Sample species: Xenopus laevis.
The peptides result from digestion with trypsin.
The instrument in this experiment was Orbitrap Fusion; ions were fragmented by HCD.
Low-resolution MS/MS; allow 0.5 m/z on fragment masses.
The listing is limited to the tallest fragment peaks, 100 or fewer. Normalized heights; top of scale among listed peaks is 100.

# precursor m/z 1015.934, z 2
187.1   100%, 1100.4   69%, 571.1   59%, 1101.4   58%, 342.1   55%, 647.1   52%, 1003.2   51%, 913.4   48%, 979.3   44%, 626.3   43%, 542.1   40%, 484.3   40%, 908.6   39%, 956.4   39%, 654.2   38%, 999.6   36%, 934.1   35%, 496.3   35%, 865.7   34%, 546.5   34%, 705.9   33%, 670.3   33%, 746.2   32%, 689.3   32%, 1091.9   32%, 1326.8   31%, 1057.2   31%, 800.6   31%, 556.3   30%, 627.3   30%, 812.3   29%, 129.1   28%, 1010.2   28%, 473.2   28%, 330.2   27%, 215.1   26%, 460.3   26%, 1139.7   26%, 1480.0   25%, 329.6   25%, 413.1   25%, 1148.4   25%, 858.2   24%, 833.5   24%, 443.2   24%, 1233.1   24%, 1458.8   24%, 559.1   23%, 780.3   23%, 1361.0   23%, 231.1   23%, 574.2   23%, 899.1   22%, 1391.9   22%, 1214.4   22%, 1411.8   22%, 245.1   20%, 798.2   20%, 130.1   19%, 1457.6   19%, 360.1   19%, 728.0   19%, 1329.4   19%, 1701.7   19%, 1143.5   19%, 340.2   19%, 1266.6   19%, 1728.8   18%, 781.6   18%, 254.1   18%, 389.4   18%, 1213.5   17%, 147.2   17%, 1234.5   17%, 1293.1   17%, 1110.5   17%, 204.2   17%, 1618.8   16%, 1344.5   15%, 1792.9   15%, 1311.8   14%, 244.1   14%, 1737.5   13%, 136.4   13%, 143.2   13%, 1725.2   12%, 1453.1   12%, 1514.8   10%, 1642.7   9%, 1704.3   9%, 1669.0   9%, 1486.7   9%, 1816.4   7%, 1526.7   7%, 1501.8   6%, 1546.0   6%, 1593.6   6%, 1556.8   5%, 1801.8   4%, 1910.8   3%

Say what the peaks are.
y3 +HEG = 342.1, y4 +A = 413.1, y5 +A = 484.3, y6 +S = 571.1, y7 +V = 670.3, y8 +Q = 798.2, y11 +GNM = 1100.4, y12 +L = 1213.5, y14 +DE = 1457.6, y16 +DE = 1701.7, y17 +D = 1816.4, b2 +TL = 215.1, b3 +D = 330.2, b5 +DE = 574.2, b6 +D = 689.3, b15 = 1618.8, y8-H2O = 780.3, b5-H2O = 556.3, b8-H2O = 913.4, b12-NH3 = 1344.5, a2 = 187.1, y11 iso1 = 1101.4

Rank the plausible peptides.
TLDDEDELGNMQVSAAHEG (prob. 0.99)

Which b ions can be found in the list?
b2, b3, b5, b6 and b15.

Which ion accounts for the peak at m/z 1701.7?
The ion y16 accounts for m/z 1701.7: the last 16 residues (DEDELGNMQVSAAHEG), charge 1+.